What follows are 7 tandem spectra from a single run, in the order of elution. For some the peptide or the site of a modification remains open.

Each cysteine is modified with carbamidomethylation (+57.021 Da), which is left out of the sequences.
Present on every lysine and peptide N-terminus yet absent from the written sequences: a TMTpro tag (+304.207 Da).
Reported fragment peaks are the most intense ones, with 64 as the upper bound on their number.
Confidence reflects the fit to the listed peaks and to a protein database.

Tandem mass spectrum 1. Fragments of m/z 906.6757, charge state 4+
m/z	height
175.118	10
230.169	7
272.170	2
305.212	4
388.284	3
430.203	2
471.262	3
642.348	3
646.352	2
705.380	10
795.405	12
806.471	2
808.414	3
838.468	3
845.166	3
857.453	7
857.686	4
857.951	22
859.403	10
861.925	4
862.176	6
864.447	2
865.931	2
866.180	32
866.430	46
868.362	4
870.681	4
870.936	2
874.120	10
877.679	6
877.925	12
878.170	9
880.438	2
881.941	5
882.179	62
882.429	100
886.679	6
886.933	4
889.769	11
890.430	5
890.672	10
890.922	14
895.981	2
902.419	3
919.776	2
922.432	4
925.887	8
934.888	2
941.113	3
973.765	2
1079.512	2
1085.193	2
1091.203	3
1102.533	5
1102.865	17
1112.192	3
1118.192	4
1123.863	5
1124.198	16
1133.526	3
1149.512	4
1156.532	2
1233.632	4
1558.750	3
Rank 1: REDS(ph)MEDRGEEDDSLAIKPPQQM(ox)SR
Conf.: strong, 90%
Close rivals: none close
Calculated mass: 3622.6890 Da | Mass error: -4.2 ppm | Measured neutral mass: 3622.674 Da
Peak assignments: 175.118: y1 +R, 859.403: y7, 430.203: y7++, 646.352: y8++ +K, 838.468: y12++, 895.981: y13++ +D, 973.765: y22+++, 705.380: b3 +RED, 922.432: b18+++, 795.405: y7-CH4SO, 806.471: y12-CH4SO++, 1102.533: y17-NH3++, 1149.512: b7-H3PO4, 868.362: b12-H3PO4++, 925.887: b13-H3PO4++, 882.179: parent-H3PO4++++, 890.672: parent-CH4SO++++, 902.419: parent-NH3++++, 305.212: intact tag, 882.429: parent-H3PO4++++ 13C, 890.922: parent-CH4SO++++ 13C

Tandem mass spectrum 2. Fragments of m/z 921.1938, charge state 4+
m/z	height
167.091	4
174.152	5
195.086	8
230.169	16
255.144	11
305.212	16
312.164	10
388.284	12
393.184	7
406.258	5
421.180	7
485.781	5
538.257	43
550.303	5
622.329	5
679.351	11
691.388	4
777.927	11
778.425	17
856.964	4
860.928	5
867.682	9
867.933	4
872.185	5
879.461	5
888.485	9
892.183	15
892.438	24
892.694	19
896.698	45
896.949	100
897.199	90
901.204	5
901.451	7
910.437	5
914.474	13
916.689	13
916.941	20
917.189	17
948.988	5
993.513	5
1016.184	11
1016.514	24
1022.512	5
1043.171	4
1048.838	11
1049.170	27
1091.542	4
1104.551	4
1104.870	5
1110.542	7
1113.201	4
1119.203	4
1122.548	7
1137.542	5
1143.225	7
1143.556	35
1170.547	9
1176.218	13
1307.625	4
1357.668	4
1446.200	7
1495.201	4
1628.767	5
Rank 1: TSEGVTNEKGTDS(ph)QAMEEEKPEGHV
Conf.: very strong, 98%
Close rivals: none close
Calculated mass: 3680.7699 Da | Mass error: -6.4 ppm | Measured neutral mass: 3680.746 Da
Peak assignments: 255.144: y2 +HV, 312.164: y3 +G, 538.257: y5 +PE, 485.781: y6++ +K, 550.303: y7++ +E, 1357.668: y9 +EE, 406.258: b1 +T, 622.329: b3 +SE, 679.351: b4 +G, 778.425: b5 +V, 879.461: b6 +T, 993.513: b7 +N, 1122.548: b8 +E, 777.927: b9++ +K, 856.964: b11++ +GT, 914.474: b12++ +D, 1048.838: b20+++, 1104.551: b8-H2O, 948.988: b13-H3PO4++, 1307.625: b19-H3PO4++, 896.698: parent-H3PO4++++, 916.689: parent-H2O++++, 916.941: parent-NH3++++, 421.180: internal PEGH, 691.388: internal EEK, 305.212: intact tag, 896.949: parent-H3PO4++++ 13C, 897.199: parent-H3PO4++++ 13C2, 917.189: parent-NH3++++ 13C, 1049.170: b20+++ 13C

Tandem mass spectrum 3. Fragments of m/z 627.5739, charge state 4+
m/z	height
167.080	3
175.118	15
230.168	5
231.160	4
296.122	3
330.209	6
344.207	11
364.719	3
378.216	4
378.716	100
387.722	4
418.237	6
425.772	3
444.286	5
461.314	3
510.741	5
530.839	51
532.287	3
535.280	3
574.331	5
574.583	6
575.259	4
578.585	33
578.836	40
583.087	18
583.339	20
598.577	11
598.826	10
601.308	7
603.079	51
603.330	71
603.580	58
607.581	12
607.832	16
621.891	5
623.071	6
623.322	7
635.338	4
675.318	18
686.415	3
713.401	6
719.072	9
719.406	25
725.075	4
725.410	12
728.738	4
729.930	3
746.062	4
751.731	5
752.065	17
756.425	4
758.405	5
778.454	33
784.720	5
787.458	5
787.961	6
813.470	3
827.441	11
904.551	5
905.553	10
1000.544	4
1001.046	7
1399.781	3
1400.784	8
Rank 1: RPES(ph)PSEIS(ph)PIKGSVR
Conf.: strong, 95%
Close rivals: none close
Calculated mass: 2506.2843 Da | Mass error: -7.1 ppm | Measured neutral mass: 2506.266 Da
Peak assignments: 175.118: y1 +R, 418.237: y4 +GSV, 425.772: y5++ +K, 530.839: y7++ +PI, 827.441: y12++, 461.314: b1 +R, 231.160: b1++, 344.207: b3++ +PE, 621.891: y9-H3PO4++, 686.415: y10-H3PO4++, 729.930: y11-H3PO4++, 778.454: y12-H3PO4++, 756.425: b4-H3PO4, 378.716: b4-H3PO4++, 510.741: b6-H2O++, 535.280: b7-H3PO4++, 575.259: b7-H2O++, 675.318: b9-H3PO4++, 603.079: parent-H3PO4++++, 623.071: parent-H2O++++, 623.322: parent-NH3++++, 603.330: parent-H3PO4++++ 13C, 603.580: parent-H3PO4++++ 13C2

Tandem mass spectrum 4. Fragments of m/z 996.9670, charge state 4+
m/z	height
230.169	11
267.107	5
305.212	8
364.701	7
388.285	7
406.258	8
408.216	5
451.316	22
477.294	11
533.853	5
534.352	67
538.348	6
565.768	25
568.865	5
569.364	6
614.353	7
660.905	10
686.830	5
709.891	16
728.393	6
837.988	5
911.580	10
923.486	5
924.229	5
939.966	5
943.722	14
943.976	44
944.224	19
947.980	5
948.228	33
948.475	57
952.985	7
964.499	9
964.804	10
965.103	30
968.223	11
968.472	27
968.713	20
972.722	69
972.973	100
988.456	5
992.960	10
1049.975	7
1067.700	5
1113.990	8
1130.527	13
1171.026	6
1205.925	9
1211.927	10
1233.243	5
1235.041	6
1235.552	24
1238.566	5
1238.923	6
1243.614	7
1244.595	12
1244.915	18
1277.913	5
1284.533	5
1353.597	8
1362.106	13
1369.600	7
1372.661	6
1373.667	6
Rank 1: TAHNSEADLEES(ph)FNEHELEPSS(ph)PKSK
Conf.: very strong, 98%
Close rivals: none close
Calculated mass: 3983.8649 Da | Mass error: -6.5 ppm | Measured neutral mass: 3983.839 Da
Peak assignments: 451.316: y1 +K, 538.348: y2 +S, 1067.700: y4 +PK, 534.352: y4++, 709.891: y7++ +PSS(ph), 406.258: b1 +T, 477.294: b2 +A, 614.353: b3 +H, 728.393: b4 +N, 364.701: b4++, 408.216: b5++ +S, 1130.527: b8 +EAD, 565.768: b8++, 1243.614: b9 +L, 1372.661: b10 +E, 686.830: b10++, 568.865: y5-H3PO4++, 660.905: y7-H3PO4++, 1113.990: b17-H3PO4++, 1235.041: b19-H3PO4++, 968.472: internal PSS(ph)PKS, 305.212: intact tag, 569.364: y5-H3PO4++ 13C, 1373.667: b10 13C

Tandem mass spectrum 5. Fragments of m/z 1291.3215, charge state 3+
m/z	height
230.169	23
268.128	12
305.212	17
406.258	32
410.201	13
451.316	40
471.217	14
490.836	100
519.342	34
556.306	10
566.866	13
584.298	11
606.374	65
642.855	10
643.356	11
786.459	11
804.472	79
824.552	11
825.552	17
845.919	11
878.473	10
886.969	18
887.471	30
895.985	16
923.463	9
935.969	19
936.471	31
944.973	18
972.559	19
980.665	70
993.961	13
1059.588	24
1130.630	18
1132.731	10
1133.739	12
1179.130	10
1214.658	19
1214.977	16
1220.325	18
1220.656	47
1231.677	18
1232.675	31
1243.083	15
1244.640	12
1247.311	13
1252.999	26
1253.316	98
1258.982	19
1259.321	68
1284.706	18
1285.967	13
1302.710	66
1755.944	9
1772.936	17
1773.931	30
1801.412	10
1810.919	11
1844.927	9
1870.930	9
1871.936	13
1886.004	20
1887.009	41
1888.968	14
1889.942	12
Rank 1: TLSPTPASATAPTSQGIPTS(ph)DEEST(ph)PKK
Conf.: weak, 45%
Close rivals: TLSPTPASATAPTSQGIPTSDEES(ph)T(ph)PKK, very weak, 20%; TLSPTPASATAPTSQGIPTS(ph)DEES(ph)TPKK, very weak, 15%
Same sequence; the site is what is uncertain.
Measured neutral mass: 3870.943 Da
Peak assignments, taking the likeliest candidate: 451.316: y1 +K, 980.665: y3 +PK, 490.836: y3++, 993.961: y11++, 406.258: b1 +T, 519.342: b2 +L, 606.374: b3 +S, 804.472: b5 +PT, 972.559: b7 +PA, 1059.588: b8 +S, 1130.630: b9 +A, 1231.677: b10 +T, 1302.710: b11 +A, 1772.936: b16, 1886.004: b17 +I, 845.919: y9-H3PO4++, 944.973: y11-H3PO4++, 786.459: b5-H2O, 1284.706: b11-H2O, 471.217: internal PTSQG, 584.298: internal PTSQGI, 305.212: intact tag, 1773.931: b16 13C, 1887.009: b17 13C

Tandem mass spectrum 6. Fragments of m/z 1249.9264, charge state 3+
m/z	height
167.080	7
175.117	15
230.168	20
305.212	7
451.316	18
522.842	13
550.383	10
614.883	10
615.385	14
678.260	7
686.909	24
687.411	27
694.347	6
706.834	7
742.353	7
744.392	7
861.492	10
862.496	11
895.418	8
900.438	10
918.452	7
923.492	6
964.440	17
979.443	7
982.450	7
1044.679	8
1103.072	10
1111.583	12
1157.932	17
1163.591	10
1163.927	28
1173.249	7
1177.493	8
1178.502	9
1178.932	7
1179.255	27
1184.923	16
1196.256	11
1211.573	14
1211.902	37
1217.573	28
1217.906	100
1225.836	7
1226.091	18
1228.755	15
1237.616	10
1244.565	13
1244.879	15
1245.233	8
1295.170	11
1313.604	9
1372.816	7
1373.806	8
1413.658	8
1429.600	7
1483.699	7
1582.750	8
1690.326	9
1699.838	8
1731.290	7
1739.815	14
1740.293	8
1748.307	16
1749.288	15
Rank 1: M(ox)QNNSSPS(ph)IS(ph)PNTSFTSDGSPSPLGGIKR
Conf.: weak, 55%
Close rivals: M(ox)QNNSS(ph)PSIS(ph)PNTSFTSDGSPSPLGGIKR, very weak, 20%
Same sequence; the site is what is uncertain.
Measured neutral mass: 3746.757 Da
Peak assignments, taking the likeliest candidate: 175.117: y1 +R, 1044.679: y7, 522.842: y7++, 1228.755: y9 +PS, 614.883: y9++, 1372.816: y11 +GS, 686.909: y11++, 1111.583: y19++, 694.347: b3 +M(ox)QN, 895.418: b5 +NS, 982.450: b6 +S, 1103.072: y19-NH3++, 744.392: b4-CH4SO, 918.452: b6-CH4SO, 964.440: b6-H2O, 305.212: intact tag, 615.385: y9++ 13C, 687.411: y11++ 13C

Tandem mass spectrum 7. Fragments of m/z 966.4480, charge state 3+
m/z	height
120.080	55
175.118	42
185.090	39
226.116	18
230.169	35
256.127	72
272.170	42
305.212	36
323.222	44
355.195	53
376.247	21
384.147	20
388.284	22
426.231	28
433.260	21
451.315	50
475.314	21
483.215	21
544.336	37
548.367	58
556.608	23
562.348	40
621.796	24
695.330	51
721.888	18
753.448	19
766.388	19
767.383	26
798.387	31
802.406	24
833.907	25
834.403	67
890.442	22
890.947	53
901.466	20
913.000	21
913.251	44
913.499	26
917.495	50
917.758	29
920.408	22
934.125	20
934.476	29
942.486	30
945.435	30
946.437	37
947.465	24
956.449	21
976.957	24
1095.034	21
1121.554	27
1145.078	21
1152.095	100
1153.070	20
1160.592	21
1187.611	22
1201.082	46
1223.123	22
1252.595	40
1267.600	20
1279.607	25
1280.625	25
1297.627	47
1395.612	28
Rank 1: GLESTEAEMHIPSALEPSTSSS(ph)PR
Conf.: very weak, 35%
Close rivals: GLESTEAEMHIPSALEPS(ph)TSSSPR, very weak, 25%; GLESTEAEMHIPSALEPSTS(ph)SSPR, very weak, 10%; GLESTEAEMHIPSALEPSTSS(ph)SPR, very weak, 10%
Same sequence; the site is what is uncertain.
Measured neutral mass: 2896.322 Da
Peak assignments, taking the likeliest candidate: 175.118: y1 +R, 272.170: y2 +P, 1395.612: y13, 475.314: b2 +GL, 1121.554: b8, 1252.595: b9 +M, 695.330: b10++ +H, 1297.627: y13-H3PO4, 305.212: intact tag

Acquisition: Species listed for the study: Homo sapiens and Bos taurus. Tryptic digests labelled with TMTpro, quenched/treated with Tris, hydroxylamine or methylamine (or methanol, ammonium hydroxide for protein mix, 3 h); channels pooled and phosphopeptides enriched with magnetic Zr IMAC beads; LC-MS/MS on Orbitrap Ascend. Conditions of this sample: strain: Expi293; material: cell line tryptic peptides; treatment: pooled quench conditions; extract: phosphopeptide enriched (Zr IMAC); pooled channels: Tris, hydroxylamine, methylamine quench. Protease for the digest: trypsin. Spectra were acquired by HCD fragmentation; the instrument was Orbitrap Ascend.